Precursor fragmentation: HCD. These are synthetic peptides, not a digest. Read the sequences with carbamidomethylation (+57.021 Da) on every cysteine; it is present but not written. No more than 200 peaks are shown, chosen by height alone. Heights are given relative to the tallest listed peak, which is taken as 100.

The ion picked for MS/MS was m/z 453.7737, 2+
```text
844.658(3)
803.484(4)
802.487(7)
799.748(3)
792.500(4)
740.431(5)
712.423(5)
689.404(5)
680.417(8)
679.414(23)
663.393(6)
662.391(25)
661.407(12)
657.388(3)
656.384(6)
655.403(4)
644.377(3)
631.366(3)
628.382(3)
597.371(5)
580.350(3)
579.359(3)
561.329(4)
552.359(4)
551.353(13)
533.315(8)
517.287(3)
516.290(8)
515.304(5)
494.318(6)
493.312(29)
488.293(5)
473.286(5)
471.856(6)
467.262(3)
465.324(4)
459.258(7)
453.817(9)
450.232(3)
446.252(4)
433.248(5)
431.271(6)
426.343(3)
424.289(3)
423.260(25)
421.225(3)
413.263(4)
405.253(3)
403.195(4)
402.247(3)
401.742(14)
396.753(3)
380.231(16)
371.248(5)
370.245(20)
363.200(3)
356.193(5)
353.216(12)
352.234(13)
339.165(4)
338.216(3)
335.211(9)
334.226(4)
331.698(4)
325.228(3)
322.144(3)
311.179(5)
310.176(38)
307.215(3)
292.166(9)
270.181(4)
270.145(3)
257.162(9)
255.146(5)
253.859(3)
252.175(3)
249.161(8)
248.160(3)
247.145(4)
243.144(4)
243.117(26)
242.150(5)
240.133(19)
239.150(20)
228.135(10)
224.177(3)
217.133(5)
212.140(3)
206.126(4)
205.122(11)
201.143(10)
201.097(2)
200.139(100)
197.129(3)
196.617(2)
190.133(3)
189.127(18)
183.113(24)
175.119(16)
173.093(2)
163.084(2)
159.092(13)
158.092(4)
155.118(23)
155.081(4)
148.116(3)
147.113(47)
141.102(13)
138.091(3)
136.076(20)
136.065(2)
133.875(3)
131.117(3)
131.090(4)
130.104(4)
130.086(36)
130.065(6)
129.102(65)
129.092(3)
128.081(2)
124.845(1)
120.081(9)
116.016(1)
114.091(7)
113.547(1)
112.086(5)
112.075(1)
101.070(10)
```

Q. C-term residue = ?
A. The residue is lysine (K).

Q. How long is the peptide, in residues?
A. 7 residues in total.

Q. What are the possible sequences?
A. NIQKLYK 99%

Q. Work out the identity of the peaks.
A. {"101.07": "imm(Q)", "129.10": "y1-H2O", "130.09": "y1-NH3", "130.10": "y1-H2O isotope", "131.09": "y1-NH3 isotope", "136.08": "imm(Y)", "147.11": "y1", "148.12": "y1 isotope", "200.14": "a2", "201.14": "a2 isotope", "228.14": "b2", "292.17": "y2-H2O", "310.18": "y2", "311.18": "y2 isotope", "331.70": "y5-NH3++", "339.17": "b3-NH3", "356.19": "b3", "370.25": "internal IQK", "371.25": "internal IQK isotope", "396.75": "y6++", "405.25": "y3-H2O", "423.26": "y3", "467.26": "b4-NH3", "551.35": "y4", "552.36": "y4 isotope", "579.36": "b5-H2O", "580.35": "b5-NH3", "597.37": "b5", "662.39": "y5-NH3", "663.39": "y5-NH3 isotope", "679.41": "y5", "680.42": "y5 isotope", "792.50": "y6"}

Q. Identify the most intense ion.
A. Peak m/z 200.139 -> a2: the first 2 residues (NI), charge 1+, minus CO.

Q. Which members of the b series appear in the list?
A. b2, b3 and b5.

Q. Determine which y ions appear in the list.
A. y1, y2, y3, y4, y5 and y6.

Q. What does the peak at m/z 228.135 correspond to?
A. Identity of m/z 228.135: b2 - the first 2 residues (NI), charge 1+.